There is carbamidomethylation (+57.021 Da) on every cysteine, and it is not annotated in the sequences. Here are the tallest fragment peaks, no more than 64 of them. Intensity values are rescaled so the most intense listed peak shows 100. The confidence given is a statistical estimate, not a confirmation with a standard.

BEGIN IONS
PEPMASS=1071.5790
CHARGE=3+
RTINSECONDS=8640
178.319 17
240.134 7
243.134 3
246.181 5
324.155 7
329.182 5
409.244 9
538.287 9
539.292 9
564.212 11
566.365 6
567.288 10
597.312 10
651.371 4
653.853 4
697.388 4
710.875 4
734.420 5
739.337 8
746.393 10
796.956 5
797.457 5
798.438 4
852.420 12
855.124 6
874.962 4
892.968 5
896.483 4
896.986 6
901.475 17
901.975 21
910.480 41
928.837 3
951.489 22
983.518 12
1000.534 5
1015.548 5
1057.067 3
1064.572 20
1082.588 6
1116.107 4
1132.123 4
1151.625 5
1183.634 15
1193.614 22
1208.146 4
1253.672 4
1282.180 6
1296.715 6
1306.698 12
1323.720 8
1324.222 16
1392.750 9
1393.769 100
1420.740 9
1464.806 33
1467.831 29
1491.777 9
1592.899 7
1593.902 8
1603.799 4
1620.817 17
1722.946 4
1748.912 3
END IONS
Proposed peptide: LTTNHGDIVIELNAEKAPITVANFIEYVK (confidence 40%); alternatively LTTNHGDIVLELNAEKAPITVANFIEYVK (confidence 40%); alternatively LTTNHGDIVLELNAEKAPLTVANFIEYVK (confidence 15%)
The sequence fits with Ile and with Leu.
Neutral mass: 3211.715 Da
Assigned peaks (top candidate):
- 243.134: internal IE
- 246.181: y2
- 329.182: internal AEK
- 409.244: y3
- 538.287: y4
- 539.292: a5
- 567.288: b5
- 597.312: b11(2+)
- 651.371: y5
- 653.853: b12(2+)
- 697.388: y12(2+)
- 710.875: b13(2+)
- 739.337: b7
- 746.393: b14(2+)
- 796.956: y14(2+)
- 797.457: y14(2+) isotope
- 798.438: y6
- 852.420: b8
- 874.962: b16(2+)
- 901.475: b17-18(2+)
- 901.975: b17-17(2+)
- 910.480: b17(2+)
- 951.489: b9
- 983.518: y8
- 1015.548: b19(2+)
- 1057.067: b20-18(2+)
- 1064.572: b10
- 1082.588: y9
- 1183.634: y10
- 1193.614: b11
- 1208.146: b23(2+)
- 1296.715: y11
- 1306.698: b12
- 1323.720: y24(2+)
- 1324.222: y24(2+) isotope
- 1392.750: a13
- 1393.769: y12
- 1420.740: b13
- 1464.806: y13
- 1491.777: b14
- 1592.899: y14
- 1593.902: y14 isotope
- 1603.799: b15-17
- 1620.817: b15
- 1748.912: b16

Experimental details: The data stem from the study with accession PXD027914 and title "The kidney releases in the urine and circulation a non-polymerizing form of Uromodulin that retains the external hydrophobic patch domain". Sample details: organism: Homo sapiens; method: Orbitrap Fusion Lumos, trypsin digest, EThcD. Proteolysis: trypsin. Fragmentation method: HCD.